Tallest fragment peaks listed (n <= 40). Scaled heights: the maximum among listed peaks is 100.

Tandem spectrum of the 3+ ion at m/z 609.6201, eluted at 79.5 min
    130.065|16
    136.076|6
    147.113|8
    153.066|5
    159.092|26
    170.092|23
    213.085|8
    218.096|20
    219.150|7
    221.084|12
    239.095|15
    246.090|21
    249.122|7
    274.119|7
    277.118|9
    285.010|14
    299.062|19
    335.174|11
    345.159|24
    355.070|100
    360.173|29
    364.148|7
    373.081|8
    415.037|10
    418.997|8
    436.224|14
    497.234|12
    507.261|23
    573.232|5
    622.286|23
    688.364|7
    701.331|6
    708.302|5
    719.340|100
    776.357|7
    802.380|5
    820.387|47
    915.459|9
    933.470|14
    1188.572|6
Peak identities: y1 = 147.113; imm W = 159.092; internal PD = 213.085; a2 = 218.096; b2 = 246.090; internal FE-CO = 249.122; internal SW = 274.119; internal FE = 277.118; y3 = 335.174; b3 = 345.159; y7^2 = 360.173; internal FES = 364.148; y4 = 436.224; y5 = 507.261; internal PDATGM = 573.232; y6 = 622.286; y7-H2O = 701.331; b6 = 708.302; y7 = 719.340; y8-H2O = 802.380; y8 = 820.387; y9-H2O = 915.459; y9 = 933.470; y11-H2O = 1188.572
Call: NMVFESWLTPDATGMK 99%
Molecular formula: C81H123N19O25S2
Calculated monoisotopic mass: 1825.8379 Da
Explained intensity: 62%
Bonds covered: 11 of 15
Species: Segatella baroniae
Measured neutral mass: 1825.838 Da
Order not shown by the fragments: N1-M2, F4-S6, G14-M15

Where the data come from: Taxonomy: Segatella baroniae B14. Protein extraction, SDS-PAGE, in-gel tryptic digest, STAGE tips; nano-LC (C18, 110 min gradient) on Q Exactive HF-X, label-free quantification with MaxQuant. Sample conditions: strain: B14; material: cells; medium: M2-B. Digestion: trypsin. The fragments were produced by HCD.